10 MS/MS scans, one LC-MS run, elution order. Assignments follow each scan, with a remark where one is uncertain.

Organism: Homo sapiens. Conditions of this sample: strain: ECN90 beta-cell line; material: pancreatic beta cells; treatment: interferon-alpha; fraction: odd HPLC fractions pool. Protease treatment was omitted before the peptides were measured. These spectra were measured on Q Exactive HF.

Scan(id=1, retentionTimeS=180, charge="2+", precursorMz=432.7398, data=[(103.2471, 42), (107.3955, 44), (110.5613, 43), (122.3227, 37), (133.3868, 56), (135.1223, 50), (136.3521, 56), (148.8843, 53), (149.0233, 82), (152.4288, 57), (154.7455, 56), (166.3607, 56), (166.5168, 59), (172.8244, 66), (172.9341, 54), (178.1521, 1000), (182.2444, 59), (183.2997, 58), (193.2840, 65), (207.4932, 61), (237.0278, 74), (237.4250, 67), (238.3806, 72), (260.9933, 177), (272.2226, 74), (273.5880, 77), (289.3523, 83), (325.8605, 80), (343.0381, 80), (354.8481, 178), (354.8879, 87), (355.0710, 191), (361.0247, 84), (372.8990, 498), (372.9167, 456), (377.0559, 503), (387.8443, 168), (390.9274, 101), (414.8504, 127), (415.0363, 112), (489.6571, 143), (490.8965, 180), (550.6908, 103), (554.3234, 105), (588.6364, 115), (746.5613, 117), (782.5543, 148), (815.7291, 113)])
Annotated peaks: none
Leading candidate: no confident match

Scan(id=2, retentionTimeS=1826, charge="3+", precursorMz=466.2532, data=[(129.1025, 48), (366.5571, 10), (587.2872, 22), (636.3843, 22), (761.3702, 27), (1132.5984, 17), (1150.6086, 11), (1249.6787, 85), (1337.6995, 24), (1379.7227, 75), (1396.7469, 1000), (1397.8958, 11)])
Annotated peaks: y5 (636.3843), b6 (761.3702), b9 +SKR (1132.5984), prec (1396.7469)
Leading candidate: RREFGDSKRVF
Certainty: 0.60

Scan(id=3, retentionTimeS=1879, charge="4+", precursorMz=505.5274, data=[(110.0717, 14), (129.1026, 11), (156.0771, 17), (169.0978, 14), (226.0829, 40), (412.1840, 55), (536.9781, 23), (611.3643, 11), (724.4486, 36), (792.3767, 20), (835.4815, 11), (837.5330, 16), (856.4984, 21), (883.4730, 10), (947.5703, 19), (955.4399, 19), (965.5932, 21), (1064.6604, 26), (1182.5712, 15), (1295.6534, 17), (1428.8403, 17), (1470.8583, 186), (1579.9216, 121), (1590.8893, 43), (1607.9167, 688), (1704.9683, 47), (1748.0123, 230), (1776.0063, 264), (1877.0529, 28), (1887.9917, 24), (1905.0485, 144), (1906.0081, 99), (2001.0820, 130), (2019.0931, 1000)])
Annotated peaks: none
Leading candidate: unidentified

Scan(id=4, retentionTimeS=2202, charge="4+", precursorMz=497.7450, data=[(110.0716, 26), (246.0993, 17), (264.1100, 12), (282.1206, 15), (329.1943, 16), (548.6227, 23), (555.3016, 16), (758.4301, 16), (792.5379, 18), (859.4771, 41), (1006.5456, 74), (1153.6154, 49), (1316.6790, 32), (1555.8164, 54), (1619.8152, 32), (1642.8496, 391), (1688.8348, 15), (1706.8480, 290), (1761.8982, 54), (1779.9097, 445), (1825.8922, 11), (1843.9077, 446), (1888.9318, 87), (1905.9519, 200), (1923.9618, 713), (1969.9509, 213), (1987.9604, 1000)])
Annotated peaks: none
Leading candidate: no peptide assigned

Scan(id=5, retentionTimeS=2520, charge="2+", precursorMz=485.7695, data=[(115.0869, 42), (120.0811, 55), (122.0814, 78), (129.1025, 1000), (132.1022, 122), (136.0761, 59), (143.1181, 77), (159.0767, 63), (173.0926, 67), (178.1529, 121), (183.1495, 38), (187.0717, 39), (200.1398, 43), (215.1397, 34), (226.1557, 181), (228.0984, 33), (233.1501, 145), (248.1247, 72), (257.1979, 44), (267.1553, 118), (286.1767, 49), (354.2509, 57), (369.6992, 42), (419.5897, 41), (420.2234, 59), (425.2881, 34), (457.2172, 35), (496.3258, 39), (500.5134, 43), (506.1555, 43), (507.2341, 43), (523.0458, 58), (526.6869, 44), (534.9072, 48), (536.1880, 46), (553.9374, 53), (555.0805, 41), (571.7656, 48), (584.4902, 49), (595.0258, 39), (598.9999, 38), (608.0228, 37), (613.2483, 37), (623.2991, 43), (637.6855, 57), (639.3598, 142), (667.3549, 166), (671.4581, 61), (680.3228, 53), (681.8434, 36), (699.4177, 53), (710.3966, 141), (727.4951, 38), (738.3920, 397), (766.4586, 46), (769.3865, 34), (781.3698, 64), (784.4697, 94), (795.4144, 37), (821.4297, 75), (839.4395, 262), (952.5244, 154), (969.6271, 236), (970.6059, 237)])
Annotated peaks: y1 +L (132.1022), y2 +T (233.1501), y7 (784.4697), b2 +GE (187.0717), b4 +NR (457.2172), b6 +PI (667.3549), b7 +A (738.3920), b7²⁺ (369.6992), b8 +T (839.4395), b8²⁺ (420.2234), y2-H2O (215.1397), y3-H2O (286.1767), y7-H2O (766.4586), b8-H2O (821.4297), a2 (159.0767), a6 (639.3598), a7 (710.3966)
Leading candidate: GENRPIATL
Certainty: 0.85
PTMs: none | Bond coverage: 5 of 8 | Residues the ladder does not order: G1-E2, N3-R4, P5-I6

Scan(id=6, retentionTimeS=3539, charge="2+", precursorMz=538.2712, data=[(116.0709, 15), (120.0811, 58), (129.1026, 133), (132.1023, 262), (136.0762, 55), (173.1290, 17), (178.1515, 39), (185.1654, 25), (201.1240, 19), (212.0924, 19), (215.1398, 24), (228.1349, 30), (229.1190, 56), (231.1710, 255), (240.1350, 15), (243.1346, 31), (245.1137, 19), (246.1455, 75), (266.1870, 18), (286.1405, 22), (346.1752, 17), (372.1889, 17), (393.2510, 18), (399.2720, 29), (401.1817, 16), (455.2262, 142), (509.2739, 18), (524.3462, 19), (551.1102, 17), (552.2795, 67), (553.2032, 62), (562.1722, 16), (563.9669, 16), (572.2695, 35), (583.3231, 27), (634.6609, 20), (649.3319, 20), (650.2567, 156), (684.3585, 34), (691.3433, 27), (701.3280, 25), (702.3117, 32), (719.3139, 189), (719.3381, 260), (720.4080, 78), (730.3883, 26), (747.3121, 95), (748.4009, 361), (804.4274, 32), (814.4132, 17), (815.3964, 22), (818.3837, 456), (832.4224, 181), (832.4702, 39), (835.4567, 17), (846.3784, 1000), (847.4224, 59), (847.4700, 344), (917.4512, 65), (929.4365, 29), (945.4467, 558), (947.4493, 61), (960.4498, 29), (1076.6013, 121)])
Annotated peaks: none
Leading candidate: not identified

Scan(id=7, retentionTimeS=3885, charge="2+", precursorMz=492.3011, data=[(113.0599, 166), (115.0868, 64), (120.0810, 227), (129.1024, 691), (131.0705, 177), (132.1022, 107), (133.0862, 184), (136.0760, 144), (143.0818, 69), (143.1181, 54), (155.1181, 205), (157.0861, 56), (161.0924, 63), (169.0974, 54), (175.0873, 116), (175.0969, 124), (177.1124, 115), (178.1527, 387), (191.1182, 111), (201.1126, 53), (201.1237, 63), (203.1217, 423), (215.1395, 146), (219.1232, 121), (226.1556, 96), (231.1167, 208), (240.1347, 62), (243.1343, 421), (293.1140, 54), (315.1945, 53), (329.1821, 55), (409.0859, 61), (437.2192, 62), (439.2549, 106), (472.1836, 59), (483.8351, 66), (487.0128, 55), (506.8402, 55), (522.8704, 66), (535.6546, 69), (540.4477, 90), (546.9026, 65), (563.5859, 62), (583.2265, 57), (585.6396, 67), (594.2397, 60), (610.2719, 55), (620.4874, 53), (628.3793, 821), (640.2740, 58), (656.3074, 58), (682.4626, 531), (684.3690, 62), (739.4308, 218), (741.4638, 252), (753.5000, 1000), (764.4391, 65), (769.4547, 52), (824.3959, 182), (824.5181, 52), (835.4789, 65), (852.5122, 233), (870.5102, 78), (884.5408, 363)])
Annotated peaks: none
Leading candidate: none found

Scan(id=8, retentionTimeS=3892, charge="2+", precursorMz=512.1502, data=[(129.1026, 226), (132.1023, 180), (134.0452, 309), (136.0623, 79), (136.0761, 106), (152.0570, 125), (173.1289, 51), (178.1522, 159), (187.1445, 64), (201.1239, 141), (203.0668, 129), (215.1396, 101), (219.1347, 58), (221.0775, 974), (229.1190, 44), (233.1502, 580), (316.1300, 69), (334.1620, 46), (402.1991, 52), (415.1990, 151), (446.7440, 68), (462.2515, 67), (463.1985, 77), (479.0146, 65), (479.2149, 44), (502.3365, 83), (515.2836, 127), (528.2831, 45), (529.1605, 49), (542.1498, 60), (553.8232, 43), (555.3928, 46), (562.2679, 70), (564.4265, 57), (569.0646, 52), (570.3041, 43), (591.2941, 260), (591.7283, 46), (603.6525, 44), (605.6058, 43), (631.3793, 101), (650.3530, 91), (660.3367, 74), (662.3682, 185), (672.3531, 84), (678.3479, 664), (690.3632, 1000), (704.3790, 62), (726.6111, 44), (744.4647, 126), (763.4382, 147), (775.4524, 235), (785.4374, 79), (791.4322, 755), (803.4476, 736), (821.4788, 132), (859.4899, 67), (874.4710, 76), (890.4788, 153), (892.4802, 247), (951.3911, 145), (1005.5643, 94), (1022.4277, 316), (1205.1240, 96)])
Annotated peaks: none
Leading candidate: no reliable match

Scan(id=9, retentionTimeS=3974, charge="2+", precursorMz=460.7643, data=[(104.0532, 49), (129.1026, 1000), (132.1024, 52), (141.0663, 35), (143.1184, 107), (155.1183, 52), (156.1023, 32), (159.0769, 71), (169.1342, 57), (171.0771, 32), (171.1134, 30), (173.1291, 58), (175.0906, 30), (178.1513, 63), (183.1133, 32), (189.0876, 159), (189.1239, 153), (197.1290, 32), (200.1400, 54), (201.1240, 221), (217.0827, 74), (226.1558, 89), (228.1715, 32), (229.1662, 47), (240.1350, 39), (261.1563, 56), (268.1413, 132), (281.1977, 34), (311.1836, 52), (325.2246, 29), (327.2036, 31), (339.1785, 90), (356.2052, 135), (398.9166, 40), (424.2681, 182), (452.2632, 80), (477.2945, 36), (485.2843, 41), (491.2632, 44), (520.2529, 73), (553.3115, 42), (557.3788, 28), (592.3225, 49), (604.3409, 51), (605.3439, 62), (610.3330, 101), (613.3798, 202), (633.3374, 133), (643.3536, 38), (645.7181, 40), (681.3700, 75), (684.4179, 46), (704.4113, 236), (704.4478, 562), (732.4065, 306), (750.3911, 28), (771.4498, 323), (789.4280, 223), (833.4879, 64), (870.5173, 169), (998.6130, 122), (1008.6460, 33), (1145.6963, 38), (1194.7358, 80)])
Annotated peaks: y1 +I (132.1024), y2 +G (189.1239), y5 +RLV (557.3788), y6 +F (704.4478), y7 +E (833.4879), b2 +SE (217.0827), b4 +FR (520.2529), b5 +L (633.3374), b6 +V (732.4065), b7 +G (789.4280), y2-H2O (171.1134), a2 (189.0876), a5 (605.3439), a6 (704.4113)
Leading candidate: SEFRLVGI
Certainty: 0.99
PTMs: none | Bond coverage: 7 of 7 | Residues the ladder does not order: none

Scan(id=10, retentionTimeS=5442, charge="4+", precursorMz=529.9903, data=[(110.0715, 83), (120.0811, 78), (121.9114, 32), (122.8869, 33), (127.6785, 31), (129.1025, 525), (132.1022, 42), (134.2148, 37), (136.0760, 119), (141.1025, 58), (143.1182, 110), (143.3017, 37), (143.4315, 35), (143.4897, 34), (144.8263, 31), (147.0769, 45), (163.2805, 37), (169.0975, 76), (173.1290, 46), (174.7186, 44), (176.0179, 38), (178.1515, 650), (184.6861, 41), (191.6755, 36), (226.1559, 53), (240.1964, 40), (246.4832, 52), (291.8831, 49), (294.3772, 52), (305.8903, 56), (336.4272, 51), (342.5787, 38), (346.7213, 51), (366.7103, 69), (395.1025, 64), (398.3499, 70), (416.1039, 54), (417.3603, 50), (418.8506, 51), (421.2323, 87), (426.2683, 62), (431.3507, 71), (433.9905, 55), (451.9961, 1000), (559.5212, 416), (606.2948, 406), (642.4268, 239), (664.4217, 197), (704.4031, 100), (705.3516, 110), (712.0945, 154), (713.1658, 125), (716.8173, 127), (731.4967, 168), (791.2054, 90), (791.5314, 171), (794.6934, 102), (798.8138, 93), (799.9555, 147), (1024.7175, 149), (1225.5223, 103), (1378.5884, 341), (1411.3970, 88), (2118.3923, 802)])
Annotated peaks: none
Leading candidate: no peptide assigned